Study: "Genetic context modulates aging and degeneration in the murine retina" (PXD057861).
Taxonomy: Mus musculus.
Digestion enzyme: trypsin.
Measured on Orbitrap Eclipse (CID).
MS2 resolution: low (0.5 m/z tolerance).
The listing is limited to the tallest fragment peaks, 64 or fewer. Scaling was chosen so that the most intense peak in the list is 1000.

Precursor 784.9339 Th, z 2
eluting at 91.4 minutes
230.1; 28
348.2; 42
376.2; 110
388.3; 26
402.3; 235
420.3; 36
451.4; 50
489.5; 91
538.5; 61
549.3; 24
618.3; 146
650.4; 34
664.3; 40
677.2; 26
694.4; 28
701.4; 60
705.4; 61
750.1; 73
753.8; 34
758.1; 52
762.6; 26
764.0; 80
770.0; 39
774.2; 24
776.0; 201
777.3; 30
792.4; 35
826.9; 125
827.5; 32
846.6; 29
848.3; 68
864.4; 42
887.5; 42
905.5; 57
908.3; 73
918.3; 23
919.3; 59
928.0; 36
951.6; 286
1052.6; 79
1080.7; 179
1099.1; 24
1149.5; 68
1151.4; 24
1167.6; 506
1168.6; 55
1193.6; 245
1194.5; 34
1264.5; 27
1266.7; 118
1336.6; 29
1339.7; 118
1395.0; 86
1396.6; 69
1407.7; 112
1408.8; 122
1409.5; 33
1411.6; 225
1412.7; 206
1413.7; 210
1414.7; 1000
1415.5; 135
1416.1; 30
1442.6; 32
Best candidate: [+304.2071]-ALESSLFDVQR, 0.99
PTMs: a TMTpro tag on the N-terminus | Elemental formula: C63[13C]7H114N16[15N]2O22 | Precursor error: +0.1 ppm | Explained intensity: 44% | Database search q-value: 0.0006 | Source protein: Rootletin (Crocc, Q8CJ40) | Residues: 909-919 | Species: Mus musculus | Measured neutral mass: 1567.853 Da | Residues the ladder does not order: none
Peak assignments: 348.2 = a1, 376.2 = b1, 402.3 = y3, 489.5 = b2, 618.3 = b3, 664.3 = y5, 705.4 = b4, 776.0 = prec-H2O^2+, 792.4 = b5, 846.6 = y7-H2O, 864.4 = y7, 887.5 = b6-H2O, 905.5 = b6, 951.6 = y8, 1052.6 = b7, 1080.7 = y9, 1149.5 = b8-H2O, 1167.6 = b8, 1168.6 = b8 isotope, 1193.6 = y10, 1194.5 = y10 isotope, 1266.7 = b9, 1395.0 = b10